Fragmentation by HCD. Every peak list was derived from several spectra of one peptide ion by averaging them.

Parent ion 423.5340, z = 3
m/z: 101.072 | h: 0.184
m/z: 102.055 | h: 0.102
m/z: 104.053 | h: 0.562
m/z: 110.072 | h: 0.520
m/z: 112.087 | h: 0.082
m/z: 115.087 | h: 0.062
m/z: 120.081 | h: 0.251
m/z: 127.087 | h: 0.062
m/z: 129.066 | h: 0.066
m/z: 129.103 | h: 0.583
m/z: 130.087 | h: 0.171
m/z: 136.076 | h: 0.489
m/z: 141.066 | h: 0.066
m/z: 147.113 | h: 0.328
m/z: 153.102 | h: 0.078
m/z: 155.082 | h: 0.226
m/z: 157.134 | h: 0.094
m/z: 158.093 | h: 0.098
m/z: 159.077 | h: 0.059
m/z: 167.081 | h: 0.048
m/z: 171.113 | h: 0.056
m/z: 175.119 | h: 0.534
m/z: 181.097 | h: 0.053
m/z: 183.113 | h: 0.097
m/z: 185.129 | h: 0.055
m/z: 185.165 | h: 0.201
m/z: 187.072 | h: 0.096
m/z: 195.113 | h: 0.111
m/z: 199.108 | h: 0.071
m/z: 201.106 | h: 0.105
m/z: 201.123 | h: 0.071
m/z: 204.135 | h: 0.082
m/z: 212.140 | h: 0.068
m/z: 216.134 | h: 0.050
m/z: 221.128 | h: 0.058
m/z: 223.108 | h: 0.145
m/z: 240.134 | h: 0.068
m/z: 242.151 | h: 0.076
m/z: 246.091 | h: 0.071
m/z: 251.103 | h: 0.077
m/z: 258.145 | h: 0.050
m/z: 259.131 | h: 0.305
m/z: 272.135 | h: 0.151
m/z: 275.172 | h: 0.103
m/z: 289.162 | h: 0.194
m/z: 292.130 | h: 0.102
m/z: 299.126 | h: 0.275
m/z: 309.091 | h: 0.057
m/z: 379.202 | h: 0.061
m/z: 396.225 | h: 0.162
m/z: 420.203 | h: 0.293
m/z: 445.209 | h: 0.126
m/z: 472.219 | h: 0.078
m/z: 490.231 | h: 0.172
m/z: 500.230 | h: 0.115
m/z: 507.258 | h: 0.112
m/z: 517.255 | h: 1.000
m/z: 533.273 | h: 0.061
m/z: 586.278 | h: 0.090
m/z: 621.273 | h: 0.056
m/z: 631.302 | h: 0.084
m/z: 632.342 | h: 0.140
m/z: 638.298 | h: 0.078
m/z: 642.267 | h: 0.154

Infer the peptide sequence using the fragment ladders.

A neutral mass of 1267.580 Da follows from the precursor at m/z 423.5340 with charge 3+.

Starting from water plus a proton (19.018), the y series reads from the C-terminus:
y1 175.119: +156.101 = R
y2 289.162: +114.043 = N
y3 420.203: +131.041 = M
y4 517.255: +97.052 = P
y5 631.302: +114.047 = N
What is left from the last y ion to MH+: 637.29 = a stretch that the mass alone does not identify

Beginning at a proton (1.007), read the b ions from the N-terminus:
b2 216.134: +215.127 = a gap consistent with K + S
b3 379.202: +163.068 = Y
b4 507.258: +128.056 = Q
b5 638.298: +131.040 = M

From these steps alone: (215.127 Da)YQMNPMNR.

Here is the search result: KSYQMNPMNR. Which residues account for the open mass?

215.127: KS, 215.127 by calculation
Whole peptide: calculated 1267.580 Da, measured 1267.580.

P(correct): 99%
Fragment assignments:
101.072,Imm-Q
104.053,Imm-M
112.087,Imm-R-NH3
136.076,Imm-Y
158.093,y1-NH3
175.119,y1
181.097,b3-H2O^2
199.108,b2-NH3
216.134,b2
223.108,int. SY-CO
246.091,int. MN
251.103,int. SY
259.131,y4^2
272.135,y2-NH3
289.162,y2
292.130,int. YQ
379.202,b3
420.203,y3
490.231,b4-NH3
500.230,y4-NH3
507.258,b4
517.255,y4
621.273,b5-NH3
631.302,y5
638.298,b5